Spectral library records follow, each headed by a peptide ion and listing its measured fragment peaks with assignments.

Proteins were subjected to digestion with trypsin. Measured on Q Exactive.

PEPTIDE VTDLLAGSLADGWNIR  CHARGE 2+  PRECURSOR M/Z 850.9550
(120.082 75)
(121.858 55)
(175.119 115) y1
(193.510 55)
(201.124 148) b2
(229.120 85) DL internal
(286.245 56)
(298.140 229) b3-H2O
(316.151 202) b3
(401.239 76)
(442.363 182)
(645.347 680) y5
(665.219 81)
(739.315 83)
(760.383 90) y6
(1024.038 95)
(1088.559 264) y10
(1152.207 101)
(1159.576 999) y11
(1160.546 44)
(1272.634 144)
(1273.685 116)
(1306.612 116)
(1358.684 116)
How sure: high

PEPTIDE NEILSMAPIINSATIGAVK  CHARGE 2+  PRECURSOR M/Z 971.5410
(102.056 53) imm E
(104.053 35) imm M
(120.081 29)
(129.102 106) y1-H2O
(130.087 26) y1-NH3
(136.076 30)
(147.113 77) y1
(183.113 35) LS-H2O internal
(183.150 90) PI-CO internal
(197.127 30)
(198.086 31)
(199.072 39)
(199.181 29) IL-CO internal
(201.124 28) LS internal
(211.144 135) PI internal
(216.098 258) a2
(219.080 31) SM internal
(226.082 138) b2-H2O
(227.176 34) IL internal
(228.135 43) IN internal
(244.093 999) b2
(246.182 33) y2
(282.182 31) API internal
(283.141 28)
(296.197 41)
(298.139 30)
(314.152 36)
(324.229 47) PII internal
(329.183 43) a3
(339.168 66) b3-H2O
(340.151 40) b3-NH3
(356.155 49)
(357.178 775) b3
(374.239 108) y4
(395.192 37)
(426.194 34)
(438.272 35) PIIN internal
(443.119 26)
(443.178 25)
(444.154 67)
(453.234 43) b4-NH3
(487.326 81) y5
(515.191 28)
(525.308 26) PIINS internal
(582.332 30)
(588.373 115) y6
(662.345 29)
(679.376 100)
(680.364 34)
(697.389 28)
(746.442 113) y8
(860.480 91) y9
(867.493 25)
(903.457 25)
(973.564 40) y10
(1166.692 30) y12-NH3
(1183.715 279) y12
(1184.005 26)
(1184.702 254)
(1254.744 51) y13
(1473.812 31)
(1586.903 33)
(1608.688 29)
(1705.787 58)
How sure: very high

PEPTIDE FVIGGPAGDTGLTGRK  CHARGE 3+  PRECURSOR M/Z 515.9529
(100.072 189)
(102.056 60)
(110.061 104)
(119.082 214)
(120.082 999) imm F
(127.087 146)
(129.103 246) y1-H2O
(130.087 152) y1-NH3
(136.076 159)
(141.103 66)
(143.118 60)
(145.098 340)
(147.113 248) y1
(155.082 169)
(157.098 80)
(157.134 114)
(169.097 48)
(171.077 76)
(171.113 112)
(173.093 176)
(175.120 102)
(185.166 84)
(189.087 110)
(199.181 83)
(212.104 137) GGP internal
(213.161 63)
(217.082 70)
(219.150 514) a2
(225.160 60)
(226.118 58) GPA internal
(227.175 52)
(228.135 60) IGG internal
(242.114 56)
(242.186 48)
(247.125 176)
(260.198 145)
(262.087 61)
(270.182 329) VIG internal
(274.103 91) GDT internal
(284.197 123)
(341.147 46) PAGD internal
(355.272 63)
(359.193 57)
(359.268 101)
(369.177 54)
(383.265 100)
(387.188 117) DTGL internal
(461.282 78) y4
(472.346 87)
(492.293 76)
(500.273 50)
(606.336 136)
(631.395 119) y6
(642.458 175)
(732.438 204) y7
(769.402 230)
(847.458 118) y8
(858.531 172)
(887.467 124) y9-NH3
(904.486 284) y9
(975.529 202) y10
(1031.382 63)
(1072.584 202) y11
(1129.599 115) y12
How sure: very high

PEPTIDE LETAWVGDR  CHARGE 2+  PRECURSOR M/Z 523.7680
(102.055 145) imm E
(110.072 128)
(112.087 31) imm R-NH3
(119.712 25)
(120.082 47)
(129.103 156)
(131.082 32)
(133.062 49)
(136.076 116)
(145.097 123) TA-CO internal
(147.113 37)
(158.093 42) y1-NH3
(159.092 531) imm W
(173.093 56) TA internal
(175.119 604) y1
(183.113 33)
(187.088 53)
(213.087 54)
(215.140 742) a2
(218.151 40)
(243.134 359) b2
(258.125 89) AW internal
(258.159 55)
(301.061 75)
(318.486 42)
(326.173 108) b3-H2O
(330.141 91) y3-NH3
(347.169 241) y3
(359.171 186) TAW internal
(365.359 42)
(429.206 63) y4-NH3
(440.237 42)
(446.236 400) y4
(478.235 47)
(562.704 49)
(632.318 568) y5
(703.348 297) y6
(704.361 91)
(760.365 53)
(798.826 54)
(804.400 999) y7
(822.725 77)
(915.426 72) y8-H2O
(933.440 181) y8
(1023.229 60)
How sure: very high

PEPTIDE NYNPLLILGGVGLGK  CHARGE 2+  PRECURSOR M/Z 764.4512
(110.072 106)
(120.082 305)
(129.103 407) y1-H2O
(130.086 120) y1-NH3
(136.076 700) imm Y
(143.118 44) LG-CO internal
(146.061 189)
(147.113 196) y1
(171.113 45) LG internal
(183.149 296) PL-CO internal
(186.124 71) y2-H2O
(188.071 51)
(191.082 113)
(199.180 55) LL-CO internal
(204.135 341) y2
(211.145 494) PL internal
(212.103 138) NP internal
(227.078 115)
(227.175 81) LL internal
(228.135 44) LGG internal
(233.092 226)
(250.119 877) a2
(260.104 49) b2-H2O
(261.088 748) b2-NH3
(270.180 50) VGL internal
(271.139 93) GGVG internal
(277.127 75)
(278.114 999) b2
(288.098 40)
(291.166 59)
(299.207 69) y3-H2O
(308.161 127)
(317.218 116) y3
(324.229 491) PLL internal
(325.187 234) NPL internal
(327.202 53) LGGV internal
(331.166 44)
(339.203 107)
(341.218 44) ILGG internal
(356.230 149) y4-H2O
(357.118 67)
(358.103 130)
(374.241 510) y4
(375.131 177) b3-NH3
(384.225 134)
(385.153 52)
(392.158 296) b3
(409.320 41)
(437.316 195) PLLI internal
(438.271 150) NPLL internal
(452.284 61)
(469.313 146)
(473.308 118) y5
(497.307 50)
(530.330 196) y6
(550.399 58) PLLIL internal
(551.358 86)
(585.265 59) b5-NH3
(587.353 720) y7
(700.437 704) y8
(813.522 442) y9
(926.611 330) y10
(1039.678 41)
(1136.742 473) y12
How sure: very high

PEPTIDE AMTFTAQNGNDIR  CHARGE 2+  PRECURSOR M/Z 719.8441
(104.053 294) imm M
(120.081 280) imm F
(122.779 70)
(127.087 757)
(175.090 463) a2
(175.119 510) y1
(190.630 80)
(203.084 342) b2
(221.129 356) TF-CO internal
(249.123 140) TF internal
(284.875 86)
(286.122 198) b3-H2O
(288.205 999) y2
(302.150 94)
(304.131 126) b3
(442.677 167)
(442.733 160)
(637.283 108)
(645.430 96)
(681.729 112)
(799.368 155) y7-NH3
(816.391 269) y7
(887.435 249) y8
(988.481 601) y9
How sure: very high